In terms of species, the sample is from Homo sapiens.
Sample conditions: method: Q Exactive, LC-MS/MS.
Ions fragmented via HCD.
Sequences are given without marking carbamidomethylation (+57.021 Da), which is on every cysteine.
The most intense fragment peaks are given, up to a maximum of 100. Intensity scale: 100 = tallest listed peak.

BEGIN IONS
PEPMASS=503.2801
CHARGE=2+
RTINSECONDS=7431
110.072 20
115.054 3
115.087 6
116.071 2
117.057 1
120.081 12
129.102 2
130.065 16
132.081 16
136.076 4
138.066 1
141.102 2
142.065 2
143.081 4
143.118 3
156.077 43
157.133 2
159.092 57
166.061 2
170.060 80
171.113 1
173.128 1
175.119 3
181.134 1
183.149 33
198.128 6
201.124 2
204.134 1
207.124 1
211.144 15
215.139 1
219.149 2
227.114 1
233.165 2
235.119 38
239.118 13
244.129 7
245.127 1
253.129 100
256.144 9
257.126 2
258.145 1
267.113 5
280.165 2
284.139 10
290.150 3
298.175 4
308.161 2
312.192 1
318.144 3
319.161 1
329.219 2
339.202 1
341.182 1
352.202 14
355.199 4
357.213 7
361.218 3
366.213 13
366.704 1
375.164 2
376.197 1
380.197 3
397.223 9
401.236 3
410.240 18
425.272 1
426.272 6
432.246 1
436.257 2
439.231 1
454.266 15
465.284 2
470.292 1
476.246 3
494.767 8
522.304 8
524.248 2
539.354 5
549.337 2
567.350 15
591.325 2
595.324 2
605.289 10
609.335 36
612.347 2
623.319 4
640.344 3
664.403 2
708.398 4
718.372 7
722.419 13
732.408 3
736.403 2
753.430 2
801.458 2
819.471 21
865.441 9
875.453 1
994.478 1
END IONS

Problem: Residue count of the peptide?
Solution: 9 residues in total.

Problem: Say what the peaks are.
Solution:
mz,ion
110.07,imm H
138.07,y1-H2O
156.08,y1
159.09,imm W
173.13,IS-CO internal
183.15,PI-CO internal
201.12,IS internal
211.14,PI internal
235.12,y2-H2O
244.13,SGV internal
253.13,y2
256.14,a2
258.15,ISG internal
280.17,PIS-H2O internal
284.14,b2
298.18,PIS internal
355.20,PISG internal
357.21,ISGV internal
366.21,y3
397.22,b3
401.24,y8-H2O²⁺
410.24,y8²⁺
454.27,PISGV internal
465.28,y4
494.77,parent-NH3²⁺
522.30,y5
567.35,PISGVL internal
591.33,y6-H2O
609.34,y6
612.35,a6
640.34,b6
722.42,y7
753.43,b7
801.46,y8-H2O
819.47,y8

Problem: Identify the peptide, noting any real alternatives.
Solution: WPISGVLPH
Posterior probability: 0.99

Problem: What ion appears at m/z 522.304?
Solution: At m/z 522.304 the ion is y5, which denotes the last 5 residues (GVLPH), charge 1+.

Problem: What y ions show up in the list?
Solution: y1, y2, y3, y4, y5, y6, y7 and y8.

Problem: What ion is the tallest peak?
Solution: Ion y2 is the peak at m/z 253.129: the last 2 residues (PH), charge 1+.

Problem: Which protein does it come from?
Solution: GDH/6PGL endoplasmic bifunctional protein (H6PD, O95479), residues 768 to 776.